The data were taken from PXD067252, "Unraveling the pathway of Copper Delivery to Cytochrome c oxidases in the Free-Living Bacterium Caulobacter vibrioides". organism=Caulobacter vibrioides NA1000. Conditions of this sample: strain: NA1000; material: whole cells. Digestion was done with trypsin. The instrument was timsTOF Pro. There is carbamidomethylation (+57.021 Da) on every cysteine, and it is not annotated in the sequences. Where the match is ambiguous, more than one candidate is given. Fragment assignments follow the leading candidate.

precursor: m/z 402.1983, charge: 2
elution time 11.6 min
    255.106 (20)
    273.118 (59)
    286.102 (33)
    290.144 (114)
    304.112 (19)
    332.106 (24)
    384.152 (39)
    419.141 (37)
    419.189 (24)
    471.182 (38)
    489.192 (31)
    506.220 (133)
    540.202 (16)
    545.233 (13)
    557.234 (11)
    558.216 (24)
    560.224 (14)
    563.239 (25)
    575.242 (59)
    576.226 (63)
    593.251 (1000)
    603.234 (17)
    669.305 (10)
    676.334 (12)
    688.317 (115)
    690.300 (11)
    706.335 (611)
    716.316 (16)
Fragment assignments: y2 +DR at 290.144, y3 +E at 419.189, y4 +S at 506.220, y5 +S at 593.251, y6 +L at 706.335, y2-NH3 at 273.118, y4-NH3 at 489.192, y5-H2O at 575.242, y5-NH3 at 576.226, internal SSE-H2O at 286.102, internal SSE at 304.112, internal SED at 332.106, internal SSED at 419.141
Peptide candidates:
* PLSSEDR (confidence 0.99)
Modifications: none; Formula: C32H54N10O14; Backbone bonds with an ion: 5 of 6; From protein: Bifunctional protein PutA (putA, A0A0H3C5Q1); Protein's organism: Caulobacter vibrioides; Precursor neutral mass: 802.382 Da